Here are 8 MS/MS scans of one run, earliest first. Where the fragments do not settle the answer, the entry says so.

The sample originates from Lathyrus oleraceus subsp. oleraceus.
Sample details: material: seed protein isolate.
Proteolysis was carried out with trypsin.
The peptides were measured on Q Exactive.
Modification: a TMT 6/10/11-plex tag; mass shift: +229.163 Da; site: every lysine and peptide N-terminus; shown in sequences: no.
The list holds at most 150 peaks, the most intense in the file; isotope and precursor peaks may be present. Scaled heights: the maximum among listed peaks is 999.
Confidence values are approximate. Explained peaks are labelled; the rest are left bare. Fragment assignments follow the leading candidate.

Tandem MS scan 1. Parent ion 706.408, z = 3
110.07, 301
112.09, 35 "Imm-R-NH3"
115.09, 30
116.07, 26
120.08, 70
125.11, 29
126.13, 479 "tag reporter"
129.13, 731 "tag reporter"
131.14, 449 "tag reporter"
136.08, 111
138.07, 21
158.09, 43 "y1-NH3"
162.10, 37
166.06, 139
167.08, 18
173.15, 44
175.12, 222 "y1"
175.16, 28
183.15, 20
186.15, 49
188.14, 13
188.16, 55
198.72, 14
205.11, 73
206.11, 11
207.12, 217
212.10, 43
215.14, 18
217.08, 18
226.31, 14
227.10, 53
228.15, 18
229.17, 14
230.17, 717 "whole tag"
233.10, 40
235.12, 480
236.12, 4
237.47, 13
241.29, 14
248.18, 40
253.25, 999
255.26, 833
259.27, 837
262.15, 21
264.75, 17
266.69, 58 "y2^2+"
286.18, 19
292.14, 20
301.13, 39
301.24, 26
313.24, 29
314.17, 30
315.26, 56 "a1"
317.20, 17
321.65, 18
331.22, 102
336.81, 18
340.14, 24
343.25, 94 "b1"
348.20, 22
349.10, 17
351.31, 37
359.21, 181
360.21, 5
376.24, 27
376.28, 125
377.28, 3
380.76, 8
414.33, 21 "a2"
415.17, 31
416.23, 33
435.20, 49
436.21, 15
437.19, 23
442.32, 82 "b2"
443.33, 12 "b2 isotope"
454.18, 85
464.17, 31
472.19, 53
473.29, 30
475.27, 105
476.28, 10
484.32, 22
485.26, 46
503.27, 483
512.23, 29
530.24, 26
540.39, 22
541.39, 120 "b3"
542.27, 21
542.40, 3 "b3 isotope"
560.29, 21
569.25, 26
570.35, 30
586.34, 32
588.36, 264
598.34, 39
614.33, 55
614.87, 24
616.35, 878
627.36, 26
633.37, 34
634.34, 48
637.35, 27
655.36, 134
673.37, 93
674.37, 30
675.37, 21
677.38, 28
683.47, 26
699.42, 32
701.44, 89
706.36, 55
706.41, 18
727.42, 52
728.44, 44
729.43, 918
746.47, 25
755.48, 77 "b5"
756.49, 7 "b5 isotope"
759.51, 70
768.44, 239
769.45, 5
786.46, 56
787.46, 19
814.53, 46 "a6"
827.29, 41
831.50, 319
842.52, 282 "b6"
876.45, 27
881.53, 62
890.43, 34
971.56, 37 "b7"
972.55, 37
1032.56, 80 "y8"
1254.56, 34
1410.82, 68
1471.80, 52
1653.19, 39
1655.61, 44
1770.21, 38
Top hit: IVVVDSELPGSGSDKR isolated at M+1 [0.80]

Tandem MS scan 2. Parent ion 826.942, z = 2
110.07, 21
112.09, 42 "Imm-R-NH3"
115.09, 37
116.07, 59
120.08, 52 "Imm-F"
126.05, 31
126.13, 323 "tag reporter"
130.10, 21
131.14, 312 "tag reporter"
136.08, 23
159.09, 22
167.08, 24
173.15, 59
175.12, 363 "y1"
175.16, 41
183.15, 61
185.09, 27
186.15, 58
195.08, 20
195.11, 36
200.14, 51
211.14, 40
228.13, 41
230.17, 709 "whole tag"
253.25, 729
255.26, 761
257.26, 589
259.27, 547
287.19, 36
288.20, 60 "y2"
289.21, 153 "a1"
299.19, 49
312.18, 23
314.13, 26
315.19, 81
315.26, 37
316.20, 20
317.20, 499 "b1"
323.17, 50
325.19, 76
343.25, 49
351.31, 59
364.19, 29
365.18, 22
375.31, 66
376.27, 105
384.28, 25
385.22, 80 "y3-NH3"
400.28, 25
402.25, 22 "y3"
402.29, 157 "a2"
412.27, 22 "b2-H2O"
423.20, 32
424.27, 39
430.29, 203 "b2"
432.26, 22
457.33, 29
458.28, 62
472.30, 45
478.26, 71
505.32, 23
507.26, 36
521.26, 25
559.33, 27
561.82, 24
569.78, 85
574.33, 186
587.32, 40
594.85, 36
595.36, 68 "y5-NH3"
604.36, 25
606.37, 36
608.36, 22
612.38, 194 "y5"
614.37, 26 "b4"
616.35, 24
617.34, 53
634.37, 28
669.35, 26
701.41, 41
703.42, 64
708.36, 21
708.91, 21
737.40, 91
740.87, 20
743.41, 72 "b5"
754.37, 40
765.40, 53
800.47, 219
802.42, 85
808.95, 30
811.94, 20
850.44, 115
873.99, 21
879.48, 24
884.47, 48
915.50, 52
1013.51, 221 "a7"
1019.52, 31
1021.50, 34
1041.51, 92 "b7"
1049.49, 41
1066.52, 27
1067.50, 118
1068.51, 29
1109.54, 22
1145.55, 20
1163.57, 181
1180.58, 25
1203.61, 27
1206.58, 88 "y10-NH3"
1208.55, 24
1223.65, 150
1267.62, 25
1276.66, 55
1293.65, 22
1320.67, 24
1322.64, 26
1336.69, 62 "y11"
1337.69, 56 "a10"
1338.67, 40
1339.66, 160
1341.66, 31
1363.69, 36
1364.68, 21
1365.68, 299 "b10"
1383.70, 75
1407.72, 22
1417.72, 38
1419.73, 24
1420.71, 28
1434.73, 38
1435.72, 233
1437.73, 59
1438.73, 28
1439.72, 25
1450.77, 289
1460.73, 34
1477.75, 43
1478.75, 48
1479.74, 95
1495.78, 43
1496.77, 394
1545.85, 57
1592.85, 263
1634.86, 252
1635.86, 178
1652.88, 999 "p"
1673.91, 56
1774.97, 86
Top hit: SLPSEFEPINLR with a sodium ion in place of a proton (+21.982 Da) (unlocalised) [0.90]

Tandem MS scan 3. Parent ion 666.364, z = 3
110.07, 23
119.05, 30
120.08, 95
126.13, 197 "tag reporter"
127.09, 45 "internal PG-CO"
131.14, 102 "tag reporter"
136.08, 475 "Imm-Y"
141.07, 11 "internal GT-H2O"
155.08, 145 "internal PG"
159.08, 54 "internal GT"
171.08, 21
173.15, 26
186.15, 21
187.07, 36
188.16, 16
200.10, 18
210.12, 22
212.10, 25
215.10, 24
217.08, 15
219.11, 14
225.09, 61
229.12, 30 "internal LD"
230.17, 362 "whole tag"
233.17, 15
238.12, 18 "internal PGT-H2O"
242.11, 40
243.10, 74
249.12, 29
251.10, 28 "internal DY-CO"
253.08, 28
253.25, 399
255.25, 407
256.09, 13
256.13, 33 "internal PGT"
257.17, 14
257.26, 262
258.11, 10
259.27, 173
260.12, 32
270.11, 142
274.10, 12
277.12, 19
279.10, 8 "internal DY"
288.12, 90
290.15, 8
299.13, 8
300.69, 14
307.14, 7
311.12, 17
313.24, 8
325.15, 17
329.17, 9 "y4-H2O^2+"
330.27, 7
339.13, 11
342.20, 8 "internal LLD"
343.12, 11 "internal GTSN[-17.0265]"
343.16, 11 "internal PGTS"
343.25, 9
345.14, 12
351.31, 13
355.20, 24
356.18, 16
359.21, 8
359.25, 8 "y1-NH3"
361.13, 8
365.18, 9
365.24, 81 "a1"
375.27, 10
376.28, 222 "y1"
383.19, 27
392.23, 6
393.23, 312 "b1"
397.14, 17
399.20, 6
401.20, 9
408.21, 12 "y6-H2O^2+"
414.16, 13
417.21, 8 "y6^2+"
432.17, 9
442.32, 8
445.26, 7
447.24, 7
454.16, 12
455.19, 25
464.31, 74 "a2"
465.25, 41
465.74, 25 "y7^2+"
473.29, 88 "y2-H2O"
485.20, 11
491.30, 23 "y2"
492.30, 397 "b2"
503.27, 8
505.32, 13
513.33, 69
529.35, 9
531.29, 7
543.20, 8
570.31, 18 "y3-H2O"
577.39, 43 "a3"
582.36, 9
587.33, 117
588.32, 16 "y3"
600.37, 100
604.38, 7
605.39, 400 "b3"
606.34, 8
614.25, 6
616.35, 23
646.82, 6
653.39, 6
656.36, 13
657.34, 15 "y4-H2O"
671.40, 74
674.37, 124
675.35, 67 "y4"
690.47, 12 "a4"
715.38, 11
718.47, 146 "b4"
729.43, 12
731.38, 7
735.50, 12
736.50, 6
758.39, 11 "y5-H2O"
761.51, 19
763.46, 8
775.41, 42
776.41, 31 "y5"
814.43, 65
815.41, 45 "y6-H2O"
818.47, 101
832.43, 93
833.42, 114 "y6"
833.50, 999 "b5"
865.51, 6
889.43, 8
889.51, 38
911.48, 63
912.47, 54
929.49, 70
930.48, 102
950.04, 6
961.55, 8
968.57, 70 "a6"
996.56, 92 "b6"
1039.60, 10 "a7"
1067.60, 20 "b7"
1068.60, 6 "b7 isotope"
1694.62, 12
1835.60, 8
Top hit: YVLLDYAPGTSN[-17.0265]DK [0.75]

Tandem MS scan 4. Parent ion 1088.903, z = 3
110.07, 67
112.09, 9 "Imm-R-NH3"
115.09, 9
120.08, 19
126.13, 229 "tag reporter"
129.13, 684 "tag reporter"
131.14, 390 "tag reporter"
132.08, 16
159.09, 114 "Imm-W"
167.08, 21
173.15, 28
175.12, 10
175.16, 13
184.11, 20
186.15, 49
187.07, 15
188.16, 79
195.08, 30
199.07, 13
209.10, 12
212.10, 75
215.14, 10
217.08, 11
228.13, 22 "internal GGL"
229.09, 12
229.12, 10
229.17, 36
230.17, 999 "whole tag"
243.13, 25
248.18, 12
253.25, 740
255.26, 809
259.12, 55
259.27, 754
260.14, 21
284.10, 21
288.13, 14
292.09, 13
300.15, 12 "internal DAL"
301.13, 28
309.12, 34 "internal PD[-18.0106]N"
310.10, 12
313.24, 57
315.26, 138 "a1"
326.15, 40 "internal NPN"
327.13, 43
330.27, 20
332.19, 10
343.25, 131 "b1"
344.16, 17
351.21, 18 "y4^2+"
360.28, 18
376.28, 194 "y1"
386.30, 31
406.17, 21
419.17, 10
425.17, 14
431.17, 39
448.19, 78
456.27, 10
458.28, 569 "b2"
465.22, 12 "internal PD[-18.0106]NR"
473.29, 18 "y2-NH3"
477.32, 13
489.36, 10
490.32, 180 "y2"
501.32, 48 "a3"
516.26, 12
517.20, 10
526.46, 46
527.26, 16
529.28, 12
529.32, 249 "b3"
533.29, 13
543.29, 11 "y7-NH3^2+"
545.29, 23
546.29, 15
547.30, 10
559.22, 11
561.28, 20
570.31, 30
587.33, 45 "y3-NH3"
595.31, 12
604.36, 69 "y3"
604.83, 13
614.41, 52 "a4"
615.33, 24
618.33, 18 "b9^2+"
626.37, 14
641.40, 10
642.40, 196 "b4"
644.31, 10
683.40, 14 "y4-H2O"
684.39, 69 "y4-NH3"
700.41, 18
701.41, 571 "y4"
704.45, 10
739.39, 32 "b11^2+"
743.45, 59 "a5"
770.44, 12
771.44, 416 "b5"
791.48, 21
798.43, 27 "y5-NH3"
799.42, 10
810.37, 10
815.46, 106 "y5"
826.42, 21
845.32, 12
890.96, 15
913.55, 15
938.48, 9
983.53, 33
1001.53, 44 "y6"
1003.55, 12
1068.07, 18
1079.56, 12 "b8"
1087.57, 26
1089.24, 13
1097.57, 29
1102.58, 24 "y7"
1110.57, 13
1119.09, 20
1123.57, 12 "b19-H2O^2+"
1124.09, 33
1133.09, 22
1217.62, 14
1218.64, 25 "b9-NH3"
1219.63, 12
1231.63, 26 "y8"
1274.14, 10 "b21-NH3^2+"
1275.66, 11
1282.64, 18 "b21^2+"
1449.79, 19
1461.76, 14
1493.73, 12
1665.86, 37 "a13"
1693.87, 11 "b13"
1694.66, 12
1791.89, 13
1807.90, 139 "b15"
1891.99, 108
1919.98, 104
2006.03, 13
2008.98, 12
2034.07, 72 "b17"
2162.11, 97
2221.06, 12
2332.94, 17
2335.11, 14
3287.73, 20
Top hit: LDALEPD[-18.0106]NRIESEGGLIETWNPNNK [0.40]; else LDALEPDNRIE[-18.0106]SEGGLIETWNPNNK [0.15]
Positional isomers that this scan does not fully resolve.

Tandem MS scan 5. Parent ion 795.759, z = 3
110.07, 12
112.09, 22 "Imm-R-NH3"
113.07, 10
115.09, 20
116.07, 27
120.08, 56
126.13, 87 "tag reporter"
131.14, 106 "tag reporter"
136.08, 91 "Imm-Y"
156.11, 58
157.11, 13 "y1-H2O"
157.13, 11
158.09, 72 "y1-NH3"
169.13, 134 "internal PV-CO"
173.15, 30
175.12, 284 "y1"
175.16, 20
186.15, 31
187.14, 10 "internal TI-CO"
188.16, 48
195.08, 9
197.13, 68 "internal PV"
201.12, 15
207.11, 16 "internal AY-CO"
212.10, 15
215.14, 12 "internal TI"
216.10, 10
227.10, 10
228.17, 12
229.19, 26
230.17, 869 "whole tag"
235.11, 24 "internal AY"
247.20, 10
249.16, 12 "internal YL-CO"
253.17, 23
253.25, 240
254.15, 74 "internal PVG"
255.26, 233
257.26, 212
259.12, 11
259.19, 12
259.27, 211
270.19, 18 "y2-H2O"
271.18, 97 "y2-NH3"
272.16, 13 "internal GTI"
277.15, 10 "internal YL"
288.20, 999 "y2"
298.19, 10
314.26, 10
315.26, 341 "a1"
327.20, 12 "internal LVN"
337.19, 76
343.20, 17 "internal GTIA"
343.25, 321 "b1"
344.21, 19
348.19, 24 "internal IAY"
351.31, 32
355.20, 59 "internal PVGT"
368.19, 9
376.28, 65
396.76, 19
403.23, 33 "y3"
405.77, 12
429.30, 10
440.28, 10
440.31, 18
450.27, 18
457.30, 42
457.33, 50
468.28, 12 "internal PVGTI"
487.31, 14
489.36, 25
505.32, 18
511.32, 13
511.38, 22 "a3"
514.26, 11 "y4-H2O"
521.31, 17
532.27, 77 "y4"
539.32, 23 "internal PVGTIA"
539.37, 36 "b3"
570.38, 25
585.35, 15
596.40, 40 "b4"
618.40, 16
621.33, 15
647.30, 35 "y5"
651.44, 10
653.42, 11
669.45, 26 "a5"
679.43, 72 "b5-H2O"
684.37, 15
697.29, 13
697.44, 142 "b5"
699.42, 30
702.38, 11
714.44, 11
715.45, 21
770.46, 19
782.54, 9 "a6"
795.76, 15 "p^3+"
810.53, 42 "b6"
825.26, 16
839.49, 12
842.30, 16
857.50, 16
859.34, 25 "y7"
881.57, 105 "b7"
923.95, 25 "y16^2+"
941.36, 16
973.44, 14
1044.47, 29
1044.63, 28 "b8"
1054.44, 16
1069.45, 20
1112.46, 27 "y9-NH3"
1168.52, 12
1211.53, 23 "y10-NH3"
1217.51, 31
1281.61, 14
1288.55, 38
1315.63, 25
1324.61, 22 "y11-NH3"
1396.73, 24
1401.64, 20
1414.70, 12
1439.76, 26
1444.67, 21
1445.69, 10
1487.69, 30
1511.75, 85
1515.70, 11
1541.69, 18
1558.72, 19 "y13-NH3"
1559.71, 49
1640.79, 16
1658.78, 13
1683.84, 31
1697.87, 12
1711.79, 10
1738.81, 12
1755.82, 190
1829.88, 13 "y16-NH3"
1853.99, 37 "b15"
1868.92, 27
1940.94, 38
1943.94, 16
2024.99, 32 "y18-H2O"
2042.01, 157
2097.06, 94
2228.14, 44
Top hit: LPVGTIAYLVNRD[-18.0106]DDEDLR [0.45]; else LPVGTIAYLVNRDD[-18.0106]DEDLR [0.45]
Positional isomers that this scan does not fully resolve.

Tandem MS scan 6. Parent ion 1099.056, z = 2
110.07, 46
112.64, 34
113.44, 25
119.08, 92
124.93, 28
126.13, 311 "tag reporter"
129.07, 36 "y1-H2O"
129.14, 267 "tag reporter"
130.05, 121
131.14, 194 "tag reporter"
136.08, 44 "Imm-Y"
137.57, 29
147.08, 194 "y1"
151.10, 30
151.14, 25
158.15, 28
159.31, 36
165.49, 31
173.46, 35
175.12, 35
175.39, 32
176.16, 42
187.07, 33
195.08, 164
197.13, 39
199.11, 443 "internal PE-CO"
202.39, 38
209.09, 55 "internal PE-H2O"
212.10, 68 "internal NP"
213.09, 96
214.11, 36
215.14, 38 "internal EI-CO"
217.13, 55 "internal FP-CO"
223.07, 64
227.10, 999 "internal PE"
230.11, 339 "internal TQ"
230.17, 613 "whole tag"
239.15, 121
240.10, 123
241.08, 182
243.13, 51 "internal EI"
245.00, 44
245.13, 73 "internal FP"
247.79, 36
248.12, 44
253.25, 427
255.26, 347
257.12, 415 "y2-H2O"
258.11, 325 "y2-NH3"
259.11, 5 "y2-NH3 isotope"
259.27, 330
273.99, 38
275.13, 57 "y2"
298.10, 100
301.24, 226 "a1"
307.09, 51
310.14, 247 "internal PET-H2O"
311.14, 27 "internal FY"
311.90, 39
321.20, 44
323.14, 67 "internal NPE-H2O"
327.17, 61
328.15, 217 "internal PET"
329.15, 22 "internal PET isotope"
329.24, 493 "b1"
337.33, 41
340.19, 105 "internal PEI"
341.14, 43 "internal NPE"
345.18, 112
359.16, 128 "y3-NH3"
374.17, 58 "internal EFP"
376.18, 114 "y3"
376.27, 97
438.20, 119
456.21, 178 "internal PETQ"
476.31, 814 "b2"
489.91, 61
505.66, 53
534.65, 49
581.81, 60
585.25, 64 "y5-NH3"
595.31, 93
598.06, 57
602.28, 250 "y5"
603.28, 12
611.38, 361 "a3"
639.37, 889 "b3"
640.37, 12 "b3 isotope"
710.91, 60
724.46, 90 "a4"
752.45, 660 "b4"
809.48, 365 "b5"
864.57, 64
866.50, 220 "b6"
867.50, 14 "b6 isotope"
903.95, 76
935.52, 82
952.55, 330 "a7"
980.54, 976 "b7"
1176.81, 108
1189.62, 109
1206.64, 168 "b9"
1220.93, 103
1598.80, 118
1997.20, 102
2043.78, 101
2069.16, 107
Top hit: VFYLGGNPEIEFPETQQ [0.99]
Theoretical neutral mass: 2196.0942 Da
Share of listed intensity explained: 70%
Bonds covered: 12 of 16

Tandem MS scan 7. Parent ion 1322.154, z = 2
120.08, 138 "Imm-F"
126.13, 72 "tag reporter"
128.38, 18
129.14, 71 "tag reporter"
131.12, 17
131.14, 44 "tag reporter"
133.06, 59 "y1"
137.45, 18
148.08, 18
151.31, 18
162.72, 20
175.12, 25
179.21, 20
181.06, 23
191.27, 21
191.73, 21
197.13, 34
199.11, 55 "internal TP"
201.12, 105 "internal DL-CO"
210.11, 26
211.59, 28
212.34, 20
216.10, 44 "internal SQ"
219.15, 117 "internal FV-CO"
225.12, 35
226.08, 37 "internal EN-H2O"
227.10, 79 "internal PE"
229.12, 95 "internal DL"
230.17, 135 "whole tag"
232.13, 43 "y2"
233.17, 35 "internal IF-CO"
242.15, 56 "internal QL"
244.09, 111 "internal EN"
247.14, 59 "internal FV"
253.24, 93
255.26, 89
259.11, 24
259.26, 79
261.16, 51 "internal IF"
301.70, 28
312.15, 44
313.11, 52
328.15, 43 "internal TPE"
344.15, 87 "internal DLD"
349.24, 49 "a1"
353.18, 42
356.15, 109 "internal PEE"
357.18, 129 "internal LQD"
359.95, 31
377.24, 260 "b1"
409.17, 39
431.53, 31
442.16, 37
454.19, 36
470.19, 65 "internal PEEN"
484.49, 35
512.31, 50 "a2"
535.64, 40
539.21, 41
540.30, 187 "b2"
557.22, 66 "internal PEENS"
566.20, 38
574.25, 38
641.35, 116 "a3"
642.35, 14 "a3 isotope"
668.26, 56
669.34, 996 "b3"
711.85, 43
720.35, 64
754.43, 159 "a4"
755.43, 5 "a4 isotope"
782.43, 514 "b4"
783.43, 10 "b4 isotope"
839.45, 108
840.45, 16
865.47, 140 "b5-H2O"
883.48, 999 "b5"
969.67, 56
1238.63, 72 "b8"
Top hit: FYEITPEENSQLQDLDIFVN [0.90]
Theoretical neutral mass: 2642.2955 Da
Share of listed intensity explained: 78%
Bonds covered: 8 of 19

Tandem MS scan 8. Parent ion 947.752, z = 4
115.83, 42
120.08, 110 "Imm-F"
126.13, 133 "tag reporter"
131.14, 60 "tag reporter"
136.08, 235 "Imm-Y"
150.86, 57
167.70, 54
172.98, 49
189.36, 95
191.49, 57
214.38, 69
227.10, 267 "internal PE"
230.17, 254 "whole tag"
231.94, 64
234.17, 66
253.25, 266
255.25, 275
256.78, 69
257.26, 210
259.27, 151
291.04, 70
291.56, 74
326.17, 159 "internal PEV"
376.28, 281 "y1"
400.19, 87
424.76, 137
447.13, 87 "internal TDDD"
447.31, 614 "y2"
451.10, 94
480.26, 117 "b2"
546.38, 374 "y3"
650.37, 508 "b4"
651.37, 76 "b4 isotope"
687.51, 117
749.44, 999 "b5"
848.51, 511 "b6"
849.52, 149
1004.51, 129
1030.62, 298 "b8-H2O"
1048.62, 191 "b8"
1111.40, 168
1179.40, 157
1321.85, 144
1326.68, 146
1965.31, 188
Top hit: SYGLVVLSVYDNGSVFSPEVLDLTDDDLVAK [0.90]
Theoretical neutral mass: 3786.9861 Da
Share of listed intensity explained: 62%
Bonds covered: 8 of 30